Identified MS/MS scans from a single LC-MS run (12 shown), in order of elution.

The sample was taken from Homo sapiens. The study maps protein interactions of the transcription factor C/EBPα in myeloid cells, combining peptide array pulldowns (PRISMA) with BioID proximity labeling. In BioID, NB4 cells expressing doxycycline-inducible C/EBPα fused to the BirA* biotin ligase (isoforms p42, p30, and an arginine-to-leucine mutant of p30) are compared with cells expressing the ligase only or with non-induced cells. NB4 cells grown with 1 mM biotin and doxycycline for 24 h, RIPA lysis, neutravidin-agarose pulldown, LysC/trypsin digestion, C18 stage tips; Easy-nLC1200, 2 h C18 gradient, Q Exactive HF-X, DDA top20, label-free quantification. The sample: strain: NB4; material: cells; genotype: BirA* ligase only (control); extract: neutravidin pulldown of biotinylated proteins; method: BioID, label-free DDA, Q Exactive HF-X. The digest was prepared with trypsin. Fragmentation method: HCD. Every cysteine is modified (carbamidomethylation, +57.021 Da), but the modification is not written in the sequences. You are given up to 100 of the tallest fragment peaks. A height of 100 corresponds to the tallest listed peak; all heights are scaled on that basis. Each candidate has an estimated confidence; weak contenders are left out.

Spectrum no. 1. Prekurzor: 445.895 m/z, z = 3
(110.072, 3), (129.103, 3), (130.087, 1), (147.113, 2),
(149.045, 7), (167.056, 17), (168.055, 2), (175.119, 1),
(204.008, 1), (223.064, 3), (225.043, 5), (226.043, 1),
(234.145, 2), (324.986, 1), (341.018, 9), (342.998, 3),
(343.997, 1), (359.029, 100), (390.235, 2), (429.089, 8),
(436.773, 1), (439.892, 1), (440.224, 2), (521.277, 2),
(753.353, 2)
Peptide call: RKEENGTMGVSK (confidence 90%)
From protein: THO complex subunit 2 (THOC2, Q8NI27) | Residues the ladder does not order: R1-T7, G9-V10
Explained peaks: 129.103 -> y1-H2O; 130.087 -> y1-NH3; 147.113 -> y1; 234.145 -> y2; 390.235 -> y4; 439.892 -> prec-H2O+++; 440.224 -> prec-NH3+++; 521.277 -> y5

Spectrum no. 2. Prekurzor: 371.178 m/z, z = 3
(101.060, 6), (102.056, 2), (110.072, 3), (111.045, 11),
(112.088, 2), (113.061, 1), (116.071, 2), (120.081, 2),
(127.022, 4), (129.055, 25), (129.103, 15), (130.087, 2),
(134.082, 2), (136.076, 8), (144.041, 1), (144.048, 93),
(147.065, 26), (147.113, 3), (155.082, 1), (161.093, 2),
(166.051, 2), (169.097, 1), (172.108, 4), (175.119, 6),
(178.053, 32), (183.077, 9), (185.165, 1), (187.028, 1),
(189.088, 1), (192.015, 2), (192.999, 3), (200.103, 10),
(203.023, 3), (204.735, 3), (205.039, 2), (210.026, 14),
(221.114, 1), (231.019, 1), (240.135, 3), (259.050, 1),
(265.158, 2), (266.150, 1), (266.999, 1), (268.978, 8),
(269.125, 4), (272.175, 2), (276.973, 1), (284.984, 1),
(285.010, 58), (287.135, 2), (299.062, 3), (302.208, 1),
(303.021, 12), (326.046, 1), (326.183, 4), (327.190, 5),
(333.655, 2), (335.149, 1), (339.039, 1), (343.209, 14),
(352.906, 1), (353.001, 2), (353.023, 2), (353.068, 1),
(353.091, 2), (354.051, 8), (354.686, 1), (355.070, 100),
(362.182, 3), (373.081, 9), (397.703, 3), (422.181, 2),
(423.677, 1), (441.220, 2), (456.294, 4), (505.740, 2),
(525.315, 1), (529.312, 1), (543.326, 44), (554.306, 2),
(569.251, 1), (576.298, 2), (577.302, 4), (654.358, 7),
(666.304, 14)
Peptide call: TSEKPFSCR (confidence 90%)
From protein: Wilms tumor protein (WT1, P19544) | Residues the ladder does not order: none
Explained peaks: 102.056 -> imm E; 112.088 -> imm R-NH3; 120.081 -> imm F; 161.093 -> a2; 175.119 -> y1; 189.088 -> b2; 333.655 -> y5++; 335.149 -> y2; 397.703 -> y6++; 422.181 -> y3; 505.740 -> y8++; 569.251 -> y4; 666.304 -> y5

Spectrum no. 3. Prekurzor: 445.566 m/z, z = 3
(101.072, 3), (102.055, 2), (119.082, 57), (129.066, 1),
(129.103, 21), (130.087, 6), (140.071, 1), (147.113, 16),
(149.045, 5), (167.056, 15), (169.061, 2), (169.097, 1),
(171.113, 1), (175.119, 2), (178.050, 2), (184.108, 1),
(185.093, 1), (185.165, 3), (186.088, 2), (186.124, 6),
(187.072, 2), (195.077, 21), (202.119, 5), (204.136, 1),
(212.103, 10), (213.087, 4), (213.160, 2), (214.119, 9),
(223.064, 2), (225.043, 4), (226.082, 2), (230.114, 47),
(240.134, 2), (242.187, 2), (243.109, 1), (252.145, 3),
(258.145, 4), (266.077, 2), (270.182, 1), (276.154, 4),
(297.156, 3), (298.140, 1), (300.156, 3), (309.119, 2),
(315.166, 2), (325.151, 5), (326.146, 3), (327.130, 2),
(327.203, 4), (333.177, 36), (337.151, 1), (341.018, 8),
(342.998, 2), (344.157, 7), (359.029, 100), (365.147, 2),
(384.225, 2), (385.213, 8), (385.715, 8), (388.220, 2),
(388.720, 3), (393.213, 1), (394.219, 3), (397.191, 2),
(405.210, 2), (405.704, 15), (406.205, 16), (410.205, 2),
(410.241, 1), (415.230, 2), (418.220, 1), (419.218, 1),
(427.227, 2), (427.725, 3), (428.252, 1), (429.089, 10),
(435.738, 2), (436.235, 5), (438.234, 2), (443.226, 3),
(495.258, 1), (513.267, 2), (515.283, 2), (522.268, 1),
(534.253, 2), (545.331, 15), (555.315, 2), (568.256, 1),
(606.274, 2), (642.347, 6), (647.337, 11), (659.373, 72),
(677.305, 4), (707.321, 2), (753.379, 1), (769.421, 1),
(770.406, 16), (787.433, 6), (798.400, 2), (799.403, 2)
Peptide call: KSEGLITSENEK (confidence 90%)
From protein: Tyrosine-protein phosphatase non-receptor type 12 (PTPN12, Q05209) | Residues the ladder does not order: K1-L5, S8-N10
Explained peaks: 102.055 -> imm E; 129.103 -> y1-H2O; 130.087 -> y1-NH3; 147.113 -> y1; 258.145 -> b5++; 276.154 -> y2; 515.283 -> b5; 606.274 -> y5; 707.321 -> y6
Looks chimeric with: TQNVLGEK, charge 2, m/z 444.74; its peaks: 230.114 -> b2; 333.177 -> y3; 344.157 -> b3; 443.226 -> b4; 545.331 -> y5; 659.373 -> y6; 787.433 -> y7

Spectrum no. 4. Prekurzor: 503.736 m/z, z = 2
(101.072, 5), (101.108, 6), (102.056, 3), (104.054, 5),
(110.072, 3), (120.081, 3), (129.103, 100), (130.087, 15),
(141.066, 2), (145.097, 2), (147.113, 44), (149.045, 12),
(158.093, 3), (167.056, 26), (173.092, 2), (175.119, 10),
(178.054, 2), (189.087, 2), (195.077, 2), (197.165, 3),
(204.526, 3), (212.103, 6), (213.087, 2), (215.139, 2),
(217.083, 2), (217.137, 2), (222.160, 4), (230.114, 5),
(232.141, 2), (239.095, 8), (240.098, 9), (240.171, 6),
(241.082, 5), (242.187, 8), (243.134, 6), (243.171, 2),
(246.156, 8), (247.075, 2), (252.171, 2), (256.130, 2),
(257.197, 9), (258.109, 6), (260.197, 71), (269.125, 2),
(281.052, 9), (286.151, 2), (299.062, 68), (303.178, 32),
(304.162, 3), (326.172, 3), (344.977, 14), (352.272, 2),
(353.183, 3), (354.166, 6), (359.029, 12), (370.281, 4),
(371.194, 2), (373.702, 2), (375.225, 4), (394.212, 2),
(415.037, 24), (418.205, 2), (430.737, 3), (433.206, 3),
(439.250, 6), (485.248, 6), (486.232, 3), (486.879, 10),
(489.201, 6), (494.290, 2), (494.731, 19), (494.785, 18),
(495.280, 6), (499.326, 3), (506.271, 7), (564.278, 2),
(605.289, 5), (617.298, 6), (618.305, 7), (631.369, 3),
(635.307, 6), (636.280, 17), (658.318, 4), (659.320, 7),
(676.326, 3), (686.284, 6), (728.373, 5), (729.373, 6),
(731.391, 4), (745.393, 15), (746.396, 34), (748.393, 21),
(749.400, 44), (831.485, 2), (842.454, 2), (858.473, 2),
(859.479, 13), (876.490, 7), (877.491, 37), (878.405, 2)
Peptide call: QEIMSDQR (confidence 90%)
From protein: ESF1 homolog (ESF1, Q9H501) | Residues the ladder does not order: M4-S5
Explained peaks: 101.072 -> a1; 102.056 -> imm E; 104.054 -> imm M; 158.093 -> y1-NH3; 175.119 -> y1; 230.114 -> a2; 240.098 -> b2-H2O; 241.082 -> b2-NH3; 258.109 -> b2; 286.151 -> y2-NH3; 303.178 -> y2; 353.183 -> b3-H2O; 354.166 -> b3-NH3; 371.194 -> b3; 418.205 -> y3; 494.731 -> prec-H2O++; 636.280 -> y5; 686.284 -> b6-H2O; 878.405 -> y7
Looks chimeric with: KKLEMDLK, charge 2, m/z 502.80; its peaks: 147.113 -> y1; 257.197 -> b2; 260.197 -> y2; 370.281 -> b3; 375.225 -> y3; 499.326 -> b4; 635.307 -> y5; 745.393 -> b6; 748.393 -> y6; 858.473 -> b7; 876.490 -> y7

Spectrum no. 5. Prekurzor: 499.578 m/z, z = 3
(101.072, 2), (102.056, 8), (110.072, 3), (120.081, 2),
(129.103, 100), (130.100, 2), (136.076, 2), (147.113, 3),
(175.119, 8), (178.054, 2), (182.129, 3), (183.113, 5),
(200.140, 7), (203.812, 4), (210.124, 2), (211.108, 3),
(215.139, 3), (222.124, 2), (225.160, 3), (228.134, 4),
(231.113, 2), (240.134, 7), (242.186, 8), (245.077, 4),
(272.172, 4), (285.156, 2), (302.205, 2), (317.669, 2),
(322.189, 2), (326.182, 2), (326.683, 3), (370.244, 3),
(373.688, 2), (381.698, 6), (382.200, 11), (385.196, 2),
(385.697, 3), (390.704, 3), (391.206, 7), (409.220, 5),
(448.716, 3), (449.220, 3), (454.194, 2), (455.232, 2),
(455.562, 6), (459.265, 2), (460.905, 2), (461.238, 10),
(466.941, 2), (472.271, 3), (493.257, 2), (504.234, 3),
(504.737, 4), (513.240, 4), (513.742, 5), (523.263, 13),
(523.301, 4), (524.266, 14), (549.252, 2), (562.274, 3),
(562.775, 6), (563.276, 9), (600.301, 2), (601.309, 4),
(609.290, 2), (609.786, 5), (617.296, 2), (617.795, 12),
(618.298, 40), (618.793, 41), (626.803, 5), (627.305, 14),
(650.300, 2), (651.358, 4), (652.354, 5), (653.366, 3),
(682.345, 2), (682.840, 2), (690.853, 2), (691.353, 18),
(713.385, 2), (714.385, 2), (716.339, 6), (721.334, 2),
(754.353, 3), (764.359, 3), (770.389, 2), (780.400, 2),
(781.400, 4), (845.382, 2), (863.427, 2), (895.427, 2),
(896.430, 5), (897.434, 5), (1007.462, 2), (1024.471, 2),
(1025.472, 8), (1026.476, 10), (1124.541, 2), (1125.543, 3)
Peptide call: RLMAEDEEGYRK (confidence 90%)
Residues the ladder does not order: R1-A4, G9-R11
Explained peaks: 102.056 -> imm E; 129.103 -> y1-H2O; 136.076 -> imm Y; 147.113 -> y1; 317.669 -> y5-H2O++; 448.716 -> y7++; 472.271 -> b4; 504.234 -> y8-H2O++; 513.240 -> y8++; 523.301 -> y4; 601.309 -> b5; 652.354 -> y5; 716.339 -> b6; 764.359 -> y6-NH3; 845.382 -> b7; 1007.462 -> y8-H2O; 1025.472 -> y8

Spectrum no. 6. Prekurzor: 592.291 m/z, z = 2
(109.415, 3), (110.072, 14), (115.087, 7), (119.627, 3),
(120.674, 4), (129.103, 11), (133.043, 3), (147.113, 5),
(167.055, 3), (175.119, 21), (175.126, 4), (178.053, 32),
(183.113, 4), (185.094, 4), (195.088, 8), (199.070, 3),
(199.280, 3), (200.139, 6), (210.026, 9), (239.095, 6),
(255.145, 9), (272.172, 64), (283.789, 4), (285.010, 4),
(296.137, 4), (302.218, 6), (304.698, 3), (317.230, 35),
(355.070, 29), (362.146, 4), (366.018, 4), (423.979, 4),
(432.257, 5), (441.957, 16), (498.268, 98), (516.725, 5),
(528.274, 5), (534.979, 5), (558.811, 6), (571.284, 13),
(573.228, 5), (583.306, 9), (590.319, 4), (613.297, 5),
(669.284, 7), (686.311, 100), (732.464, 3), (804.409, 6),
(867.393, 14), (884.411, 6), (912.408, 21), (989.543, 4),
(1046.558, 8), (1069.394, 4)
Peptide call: RGELDDPEPR (confidence 90%)
From protein: Eukaryotic elongation factor 2 kinase (EEF2K, O00418) | Residues the ladder does not order: R1-D5, P7-E8
Explained peaks: 175.119 -> y1; 255.145 -> y2-NH3; 272.172 -> y2; 498.268 -> y4; 571.284 -> b5; 613.297 -> y5; 669.284 -> b6-NH3; 686.311 -> b6; 884.411 -> a8; 912.408 -> b8

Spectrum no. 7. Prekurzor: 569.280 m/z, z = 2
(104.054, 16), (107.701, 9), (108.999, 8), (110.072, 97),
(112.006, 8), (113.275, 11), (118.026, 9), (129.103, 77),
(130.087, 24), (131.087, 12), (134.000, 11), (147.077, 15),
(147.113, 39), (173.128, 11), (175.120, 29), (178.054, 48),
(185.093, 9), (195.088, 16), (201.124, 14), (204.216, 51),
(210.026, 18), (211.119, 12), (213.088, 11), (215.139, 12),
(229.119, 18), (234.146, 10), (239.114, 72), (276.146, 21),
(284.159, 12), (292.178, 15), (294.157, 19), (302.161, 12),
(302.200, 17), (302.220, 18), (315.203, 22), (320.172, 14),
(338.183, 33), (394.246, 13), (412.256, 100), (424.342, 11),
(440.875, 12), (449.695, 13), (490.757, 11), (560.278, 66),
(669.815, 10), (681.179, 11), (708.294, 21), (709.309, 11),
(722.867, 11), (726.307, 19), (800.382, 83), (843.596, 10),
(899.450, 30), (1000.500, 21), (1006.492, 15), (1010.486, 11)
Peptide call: HTVPCMPPAK (confidence 99%)
From protein: Targeting protein for Xklp2 (TPX2, Q9ULW0) | Residues the ladder does not order: P4-M6, P8-A9
Explained peaks: 104.054 -> imm M; 110.072 -> imm H; 129.103 -> y1-H2O; 130.087 -> y1-NH3; 147.113 -> y1; 201.124 -> y2-NH3; 211.119 -> a2; 239.114 -> b2; 315.203 -> y3; 320.172 -> b3-H2O; 338.183 -> b3; 394.246 -> y4-H2O; 412.256 -> y4; 560.278 -> prec-H2O++; 708.294 -> b6-H2O; 726.307 -> b6; 800.382 -> y7; 899.450 -> y8; 1000.500 -> y9

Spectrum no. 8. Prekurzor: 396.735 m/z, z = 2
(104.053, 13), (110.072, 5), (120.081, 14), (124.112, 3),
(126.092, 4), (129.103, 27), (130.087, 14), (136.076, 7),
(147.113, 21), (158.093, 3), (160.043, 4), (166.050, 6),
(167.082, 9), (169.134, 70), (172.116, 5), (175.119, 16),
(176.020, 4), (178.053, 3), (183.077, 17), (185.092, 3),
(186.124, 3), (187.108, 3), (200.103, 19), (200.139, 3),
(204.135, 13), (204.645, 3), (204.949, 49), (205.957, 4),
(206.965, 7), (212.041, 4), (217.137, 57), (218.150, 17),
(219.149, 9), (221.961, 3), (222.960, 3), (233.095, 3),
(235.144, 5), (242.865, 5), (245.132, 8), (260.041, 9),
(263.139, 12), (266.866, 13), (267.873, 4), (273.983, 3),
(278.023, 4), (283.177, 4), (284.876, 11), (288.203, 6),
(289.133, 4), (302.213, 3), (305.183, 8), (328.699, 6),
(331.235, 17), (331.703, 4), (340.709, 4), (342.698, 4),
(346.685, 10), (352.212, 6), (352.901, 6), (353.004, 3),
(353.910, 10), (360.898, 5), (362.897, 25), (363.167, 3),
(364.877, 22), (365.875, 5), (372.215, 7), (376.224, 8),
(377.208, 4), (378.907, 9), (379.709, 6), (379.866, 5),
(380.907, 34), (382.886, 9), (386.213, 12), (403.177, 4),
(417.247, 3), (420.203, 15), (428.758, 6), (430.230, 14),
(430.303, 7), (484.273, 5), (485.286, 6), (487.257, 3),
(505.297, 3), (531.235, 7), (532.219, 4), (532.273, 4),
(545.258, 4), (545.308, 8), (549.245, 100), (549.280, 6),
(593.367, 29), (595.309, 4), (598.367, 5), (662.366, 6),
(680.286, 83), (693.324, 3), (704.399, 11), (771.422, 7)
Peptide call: AQYVLAK (confidence 90%)
From protein: THUMP domain-containing protein 1 (THUMPD1, Q9NXG2) | Residues the ladder does not order: A1-Q2
Explained peaks: 129.103 -> y1-H2O; 130.087 -> y1-NH3; 136.076 -> imm Y; 147.113 -> y1; 183.077 -> b2-NH3; 200.103 -> b2; 200.139 -> y2-H2O; 218.150 -> y2; 331.235 -> y3; 363.167 -> b3; 430.303 -> y4; 593.367 -> y5; 704.399 -> y6-NH3

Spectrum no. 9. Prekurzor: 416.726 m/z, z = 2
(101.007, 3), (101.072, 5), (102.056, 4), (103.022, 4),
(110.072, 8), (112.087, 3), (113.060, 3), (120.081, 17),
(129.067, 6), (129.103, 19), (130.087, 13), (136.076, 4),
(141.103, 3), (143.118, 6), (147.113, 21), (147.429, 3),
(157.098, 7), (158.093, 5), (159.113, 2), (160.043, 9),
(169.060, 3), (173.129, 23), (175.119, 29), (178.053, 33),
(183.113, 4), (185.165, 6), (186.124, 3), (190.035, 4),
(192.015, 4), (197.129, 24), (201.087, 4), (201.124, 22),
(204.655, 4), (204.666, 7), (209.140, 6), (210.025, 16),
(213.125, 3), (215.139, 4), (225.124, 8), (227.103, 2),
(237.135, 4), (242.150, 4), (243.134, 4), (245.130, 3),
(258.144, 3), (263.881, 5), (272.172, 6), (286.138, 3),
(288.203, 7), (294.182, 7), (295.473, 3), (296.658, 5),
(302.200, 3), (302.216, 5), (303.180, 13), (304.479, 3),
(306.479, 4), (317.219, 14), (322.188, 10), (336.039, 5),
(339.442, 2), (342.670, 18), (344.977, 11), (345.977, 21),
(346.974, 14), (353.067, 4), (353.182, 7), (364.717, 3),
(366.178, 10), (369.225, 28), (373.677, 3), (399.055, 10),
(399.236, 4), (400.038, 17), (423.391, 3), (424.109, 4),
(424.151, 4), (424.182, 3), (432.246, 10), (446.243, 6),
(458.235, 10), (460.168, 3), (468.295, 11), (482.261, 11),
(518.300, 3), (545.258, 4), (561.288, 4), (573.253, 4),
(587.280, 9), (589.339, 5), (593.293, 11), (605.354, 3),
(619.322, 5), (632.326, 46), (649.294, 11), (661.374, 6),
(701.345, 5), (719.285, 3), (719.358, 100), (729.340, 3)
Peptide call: ISAEDGLK (confidence 99%)
Residues the ladder does not order: none
Explained peaks: 102.056 -> imm E; 129.103 -> y1-H2O; 130.087 -> y1-NH3; 147.113 -> y1; 173.129 -> a2; 183.113 -> b2-H2O; 201.124 -> b2; 286.138 -> int. DGL; 317.219 -> y3; 432.246 -> y4; 545.258 -> a6; 561.288 -> y5; 573.253 -> b6; 632.326 -> y6; 701.345 -> y7-H2O; 719.358 -> y7

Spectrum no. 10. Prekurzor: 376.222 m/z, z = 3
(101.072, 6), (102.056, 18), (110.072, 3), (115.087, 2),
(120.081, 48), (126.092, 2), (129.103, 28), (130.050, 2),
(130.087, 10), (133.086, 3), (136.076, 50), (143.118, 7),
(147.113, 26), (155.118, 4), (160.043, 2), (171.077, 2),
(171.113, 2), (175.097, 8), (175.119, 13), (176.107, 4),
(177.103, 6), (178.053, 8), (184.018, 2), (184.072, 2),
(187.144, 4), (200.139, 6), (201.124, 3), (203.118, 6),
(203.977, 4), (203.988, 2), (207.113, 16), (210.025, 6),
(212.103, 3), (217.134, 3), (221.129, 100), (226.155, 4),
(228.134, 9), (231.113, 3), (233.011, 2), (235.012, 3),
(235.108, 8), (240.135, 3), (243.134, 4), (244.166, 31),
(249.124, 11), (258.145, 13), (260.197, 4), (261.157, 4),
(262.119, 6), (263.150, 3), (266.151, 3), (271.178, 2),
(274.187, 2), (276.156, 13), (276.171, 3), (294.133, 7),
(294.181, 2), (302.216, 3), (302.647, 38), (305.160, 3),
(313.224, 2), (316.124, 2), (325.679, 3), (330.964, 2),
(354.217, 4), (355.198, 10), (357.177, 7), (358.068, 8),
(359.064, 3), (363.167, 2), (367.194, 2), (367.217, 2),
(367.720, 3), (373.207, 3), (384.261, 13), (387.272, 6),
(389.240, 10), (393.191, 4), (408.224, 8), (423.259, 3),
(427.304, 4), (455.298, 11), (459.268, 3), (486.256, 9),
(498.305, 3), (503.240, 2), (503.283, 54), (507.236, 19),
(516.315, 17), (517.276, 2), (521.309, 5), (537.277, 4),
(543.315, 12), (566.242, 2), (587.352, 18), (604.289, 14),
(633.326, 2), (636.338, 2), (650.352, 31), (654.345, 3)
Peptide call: KLAAAEGLEPK (confidence 90%)
Residues the ladder does not order: K1-A3, G7-L8
Explained peaks: 102.056 -> imm E; 129.103 -> y1-H2O; 130.087 -> y1-NH3; 147.113 -> y1; 226.155 -> y2-H2O; 244.166 -> y2; 313.224 -> b3; 355.198 -> y3-H2O; 373.207 -> y3; 384.261 -> b4; 427.304 -> a5; 455.298 -> b5; 543.315 -> y5; 654.345 -> y6-H2O

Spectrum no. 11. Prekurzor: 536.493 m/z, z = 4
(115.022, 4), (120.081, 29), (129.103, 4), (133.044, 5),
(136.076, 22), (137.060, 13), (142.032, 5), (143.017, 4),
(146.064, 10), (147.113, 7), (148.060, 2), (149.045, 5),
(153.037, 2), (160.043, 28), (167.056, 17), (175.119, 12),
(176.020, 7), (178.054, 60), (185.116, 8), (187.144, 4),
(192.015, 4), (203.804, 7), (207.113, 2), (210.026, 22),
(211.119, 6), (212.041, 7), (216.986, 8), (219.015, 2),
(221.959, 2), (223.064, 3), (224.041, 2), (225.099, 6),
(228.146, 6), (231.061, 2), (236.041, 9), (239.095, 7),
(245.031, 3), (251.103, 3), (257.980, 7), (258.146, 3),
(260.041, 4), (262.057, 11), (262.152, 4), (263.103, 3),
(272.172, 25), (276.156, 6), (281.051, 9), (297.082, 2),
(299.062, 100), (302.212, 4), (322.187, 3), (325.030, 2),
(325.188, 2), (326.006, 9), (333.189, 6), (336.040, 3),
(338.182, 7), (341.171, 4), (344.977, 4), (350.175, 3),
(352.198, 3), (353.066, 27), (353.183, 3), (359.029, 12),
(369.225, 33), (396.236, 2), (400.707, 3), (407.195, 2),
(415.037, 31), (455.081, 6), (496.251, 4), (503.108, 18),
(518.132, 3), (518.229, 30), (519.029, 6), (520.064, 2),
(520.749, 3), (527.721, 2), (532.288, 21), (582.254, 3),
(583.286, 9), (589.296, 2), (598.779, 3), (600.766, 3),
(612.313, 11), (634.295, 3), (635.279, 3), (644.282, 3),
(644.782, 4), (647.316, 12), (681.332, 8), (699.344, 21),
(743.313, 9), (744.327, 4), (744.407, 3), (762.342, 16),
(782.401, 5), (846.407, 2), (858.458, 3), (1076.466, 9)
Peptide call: SHTGERPFQCSLCSYASR (confidence 90%)
From protein: Transcriptional repressor CTCF (CTCF, P49711) | Residues the ladder does not order: S1-H2, T3-Q9
Explained peaks: 120.081 -> imm F; 133.044 -> imm C(cam); 136.076 -> imm Y; 175.119 -> y1; 225.099 -> b2; 262.152 -> y2; 333.189 -> y3; 496.251 -> y4; 520.749 -> b9++; 583.286 -> y5; 600.766 -> b10++; 635.279 -> b11-H2O++; 644.282 -> b11++; 644.782 -> b11++ isotope; 743.313 -> y6
Looks chimeric with: ARPATDSFDDYPPR, charge 3, m/z 536.59; its peaks: 228.146 -> b2; 272.172 -> y2; 369.225 -> y3; 396.236 -> b4; 532.288 -> y4; 612.313 -> b6; 647.316 -> y5; 699.344 -> b7; 762.342 -> y6; 846.407 -> b8; 1076.466 -> b10

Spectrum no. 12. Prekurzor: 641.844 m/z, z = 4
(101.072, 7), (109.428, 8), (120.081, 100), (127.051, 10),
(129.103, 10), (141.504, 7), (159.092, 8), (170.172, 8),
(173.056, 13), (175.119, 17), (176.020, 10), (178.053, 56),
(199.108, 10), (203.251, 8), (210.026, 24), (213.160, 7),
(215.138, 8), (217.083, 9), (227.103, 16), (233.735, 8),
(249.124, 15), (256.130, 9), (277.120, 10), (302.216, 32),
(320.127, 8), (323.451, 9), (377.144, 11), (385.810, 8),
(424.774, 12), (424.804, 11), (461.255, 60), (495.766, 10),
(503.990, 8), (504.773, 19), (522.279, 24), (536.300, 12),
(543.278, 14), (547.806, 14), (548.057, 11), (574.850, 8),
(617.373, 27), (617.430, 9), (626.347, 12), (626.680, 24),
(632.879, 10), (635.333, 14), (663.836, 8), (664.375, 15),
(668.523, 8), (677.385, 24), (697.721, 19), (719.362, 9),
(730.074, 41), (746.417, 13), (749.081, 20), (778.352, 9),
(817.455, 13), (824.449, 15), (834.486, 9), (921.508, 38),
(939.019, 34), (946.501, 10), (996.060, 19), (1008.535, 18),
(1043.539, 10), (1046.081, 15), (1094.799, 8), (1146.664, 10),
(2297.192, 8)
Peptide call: GDFGPTLGLLRPAPEPEAEGSAVKR (confidence 99%)
From protein: Myocyte-specific enhancer factor 2D (MEF2D, Q14814) | Residues the ladder does not order: G1-D2, T6-L7, G8-R11, P12-A13, P14-E15, G20-K24
Explained peaks: 120.081 -> imm F; 173.056 -> b2; 175.119 -> y1; 256.130 -> int. GPT; 320.127 -> b3; 377.144 -> b4; 522.279 -> y10++; 617.373 -> y6; 626.347 -> y18+++; 626.680 -> y18+++ isotope; 635.333 -> y12++; 697.721 -> y20+++; 719.362 -> y14++; 730.074 -> y21+++; 746.417 -> y7; 749.081 -> y22+++; 817.455 -> y8; 939.019 -> y18++; 946.501 -> y9; 1043.539 -> y10; 1046.081 -> y20++